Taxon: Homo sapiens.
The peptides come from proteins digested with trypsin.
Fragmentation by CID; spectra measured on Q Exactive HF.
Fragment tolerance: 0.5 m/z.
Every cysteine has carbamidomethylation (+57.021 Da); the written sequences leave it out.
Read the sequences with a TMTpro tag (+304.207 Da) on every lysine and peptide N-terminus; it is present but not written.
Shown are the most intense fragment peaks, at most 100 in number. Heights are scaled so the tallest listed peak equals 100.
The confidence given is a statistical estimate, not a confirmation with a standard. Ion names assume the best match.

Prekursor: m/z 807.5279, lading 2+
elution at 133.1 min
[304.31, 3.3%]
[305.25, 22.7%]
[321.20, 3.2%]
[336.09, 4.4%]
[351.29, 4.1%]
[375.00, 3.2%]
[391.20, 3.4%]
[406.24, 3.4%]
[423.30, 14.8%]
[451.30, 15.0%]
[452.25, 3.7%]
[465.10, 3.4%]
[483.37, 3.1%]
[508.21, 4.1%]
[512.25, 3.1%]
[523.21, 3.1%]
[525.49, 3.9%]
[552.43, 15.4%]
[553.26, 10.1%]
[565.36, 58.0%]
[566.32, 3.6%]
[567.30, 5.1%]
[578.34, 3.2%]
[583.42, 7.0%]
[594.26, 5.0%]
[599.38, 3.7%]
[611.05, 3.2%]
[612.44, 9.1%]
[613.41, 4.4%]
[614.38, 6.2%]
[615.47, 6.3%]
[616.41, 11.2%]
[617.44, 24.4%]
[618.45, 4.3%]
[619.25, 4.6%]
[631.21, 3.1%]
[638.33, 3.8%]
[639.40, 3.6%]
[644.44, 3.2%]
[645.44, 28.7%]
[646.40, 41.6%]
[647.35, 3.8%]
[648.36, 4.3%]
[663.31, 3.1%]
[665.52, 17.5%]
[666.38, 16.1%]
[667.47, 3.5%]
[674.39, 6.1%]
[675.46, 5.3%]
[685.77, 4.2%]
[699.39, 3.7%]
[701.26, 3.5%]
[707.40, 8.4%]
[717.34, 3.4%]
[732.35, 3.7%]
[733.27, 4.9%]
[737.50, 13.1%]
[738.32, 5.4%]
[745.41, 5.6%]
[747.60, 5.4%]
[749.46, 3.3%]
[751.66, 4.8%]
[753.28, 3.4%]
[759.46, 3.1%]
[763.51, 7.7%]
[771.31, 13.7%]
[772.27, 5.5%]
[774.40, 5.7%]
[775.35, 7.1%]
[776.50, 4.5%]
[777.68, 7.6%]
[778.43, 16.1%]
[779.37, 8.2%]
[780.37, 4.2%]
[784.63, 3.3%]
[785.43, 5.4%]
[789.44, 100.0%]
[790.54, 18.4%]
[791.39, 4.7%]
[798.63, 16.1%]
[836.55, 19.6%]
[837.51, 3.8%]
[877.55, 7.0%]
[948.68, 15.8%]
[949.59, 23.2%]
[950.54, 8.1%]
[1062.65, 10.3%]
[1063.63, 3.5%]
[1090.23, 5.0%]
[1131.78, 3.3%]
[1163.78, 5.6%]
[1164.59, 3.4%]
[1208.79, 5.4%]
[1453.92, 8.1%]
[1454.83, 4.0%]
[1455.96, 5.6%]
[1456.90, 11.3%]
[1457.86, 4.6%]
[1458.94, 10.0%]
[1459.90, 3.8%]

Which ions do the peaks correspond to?
y(1) (451.30), y(2) (552.43), y(3) (665.52), y(4) (778.43), y(5) (877.55), y(6) (948.68), y(8) (1208.79), b(1) (406.24), b(3) (666.38), b(4) (737.50), b(5) (836.55), b(6) (949.59), b(7) (1062.65), b(8) (1163.78), a(3) (638.33), parent-H2O^2 (798.63), y(1) isotope (452.25), b(3) isotope (667.47), b(4) isotope (738.32), y(4) isotope (779.37), b(5) isotope (837.51), b(6) isotope (950.54), b(7) isotope (1063.63), b(8) isotope (1164.59)

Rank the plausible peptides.
TFIAVLLTK 99%

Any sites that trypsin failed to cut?
None.